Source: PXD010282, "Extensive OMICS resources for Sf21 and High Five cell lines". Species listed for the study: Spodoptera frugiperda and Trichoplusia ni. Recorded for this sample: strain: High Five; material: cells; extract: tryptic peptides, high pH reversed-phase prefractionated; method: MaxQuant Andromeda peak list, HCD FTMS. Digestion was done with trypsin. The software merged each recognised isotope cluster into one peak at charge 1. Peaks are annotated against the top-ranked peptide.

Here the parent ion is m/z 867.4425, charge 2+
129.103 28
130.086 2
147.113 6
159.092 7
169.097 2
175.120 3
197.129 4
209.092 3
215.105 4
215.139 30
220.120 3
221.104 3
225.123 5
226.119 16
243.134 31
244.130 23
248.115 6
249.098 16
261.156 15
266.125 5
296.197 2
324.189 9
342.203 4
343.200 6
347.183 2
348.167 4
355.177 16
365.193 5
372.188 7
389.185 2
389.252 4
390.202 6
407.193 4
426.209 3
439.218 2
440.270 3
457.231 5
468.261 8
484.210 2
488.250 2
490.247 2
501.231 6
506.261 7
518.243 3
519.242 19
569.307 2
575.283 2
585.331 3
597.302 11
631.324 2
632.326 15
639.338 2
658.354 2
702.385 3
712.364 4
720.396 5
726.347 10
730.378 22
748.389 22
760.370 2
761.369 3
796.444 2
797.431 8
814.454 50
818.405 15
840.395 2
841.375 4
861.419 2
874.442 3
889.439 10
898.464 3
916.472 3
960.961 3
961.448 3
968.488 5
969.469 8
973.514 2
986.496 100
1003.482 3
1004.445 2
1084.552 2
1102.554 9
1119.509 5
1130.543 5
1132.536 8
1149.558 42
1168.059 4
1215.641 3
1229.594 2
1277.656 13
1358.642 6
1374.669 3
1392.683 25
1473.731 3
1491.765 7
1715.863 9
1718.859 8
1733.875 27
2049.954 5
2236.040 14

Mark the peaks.
147.113 → y1 +K
261.156 → y2 +N
390.202 → y3 +E
519.242 → y4 +E
632.326 → y5 +I
818.405 → y6 +W
889.439 → y7 +A
986.496 → y8 +P
1149.558 → y9 +Y
575.283 → y9++
1277.656 → y10 +K
639.338 → y10++
1392.683 → y11 +D
243.134 → b2 +EL
342.203 → b3 +V
457.231 → b4 +D
585.331 → b5 +K
748.389 → b6 +Y
916.472 → b8 +PA
1102.554 → b9 +W
1215.641 → b10 +I
1473.731 → b12 +EE
129.103 → y1-H2O
130.086 → y1-NH3
244.130 → y2-NH3
372.188 → y3-H2O
501.231 → y4-H2O
968.488 → y8-H2O
969.469 → y8-NH3
1132.536 → y9-NH3
1374.669 → y11-H2O
225.123 → b2-H2O
324.189 → b3-H2O
439.218 → b4-H2O
730.378 → b6-H2O
898.464 → b8-H2O
1084.552 → b9-H2O
215.139 → a2
720.396 → a6
1733.875 → parent
169.097 → internal-PA
215.105 → internal-VD
343.200 → internal-VDK
355.177 → internal-PAW
407.193 → internal-DKY
468.261 → internal-PAWI
506.261 → internal-VDKY
518.243 → internal-YPAW
597.302 → internal-PAWIE
726.347 → internal-PAWIEE
159.092 → immonium W

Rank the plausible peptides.
ELVDKYPAWIEENK [confident, 99%]